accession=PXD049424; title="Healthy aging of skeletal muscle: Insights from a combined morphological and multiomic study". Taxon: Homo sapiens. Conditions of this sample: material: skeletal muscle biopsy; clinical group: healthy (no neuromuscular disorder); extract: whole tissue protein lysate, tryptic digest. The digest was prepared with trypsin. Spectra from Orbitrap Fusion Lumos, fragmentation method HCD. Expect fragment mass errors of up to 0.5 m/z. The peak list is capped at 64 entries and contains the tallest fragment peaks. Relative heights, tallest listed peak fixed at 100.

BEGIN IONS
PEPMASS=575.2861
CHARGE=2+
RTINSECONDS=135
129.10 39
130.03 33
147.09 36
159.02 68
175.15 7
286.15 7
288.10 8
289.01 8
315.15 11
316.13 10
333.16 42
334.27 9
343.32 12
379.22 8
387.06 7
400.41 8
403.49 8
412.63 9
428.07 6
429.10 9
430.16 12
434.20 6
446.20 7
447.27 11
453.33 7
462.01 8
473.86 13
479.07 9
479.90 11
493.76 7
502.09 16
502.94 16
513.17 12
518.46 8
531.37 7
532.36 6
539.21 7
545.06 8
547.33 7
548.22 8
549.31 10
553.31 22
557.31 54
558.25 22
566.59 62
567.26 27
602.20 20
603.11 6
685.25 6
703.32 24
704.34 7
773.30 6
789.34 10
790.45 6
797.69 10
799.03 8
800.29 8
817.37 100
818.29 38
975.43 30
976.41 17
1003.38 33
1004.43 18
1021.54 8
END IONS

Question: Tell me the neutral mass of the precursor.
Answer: Take the m/z, subtract 1.00728, multiply what remains by 2, and you get 1148.558 Da.

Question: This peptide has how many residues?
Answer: 9 amino acid residues.

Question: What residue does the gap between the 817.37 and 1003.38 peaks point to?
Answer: Measured gap 186.01 versus residue mass 186.08: a match to tryptophan (W).

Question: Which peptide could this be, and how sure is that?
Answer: RETSQTNWK (confidence 99%)

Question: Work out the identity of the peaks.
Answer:
129.10  a1
147.09  y1
159.02  imm W
286.15  b2
315.15  y2-H2O
333.16  y2
387.06  b3
429.10  y3-H2O
430.16  y3-NH3
446.20  a4
447.27  y3
531.37  y4-NH3
548.22  y4
566.59  precursor-H2O++
602.20  b5
603.11  b5 iso1
685.25  b6-H2O
703.32  b6
704.34  b6 iso1
789.34  a7
800.29  b7-NH3
817.37  b7
818.29  b7 iso1
975.43  y8-H2O or a8
1003.38  b8
1004.43  b8 iso1

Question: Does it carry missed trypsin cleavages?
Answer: Yes, 1; the enzyme did not cut after R1.

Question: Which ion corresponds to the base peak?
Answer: m/z 817.37 is identified as b7, representing the first 7 residues (RETSQTN), charge 1+.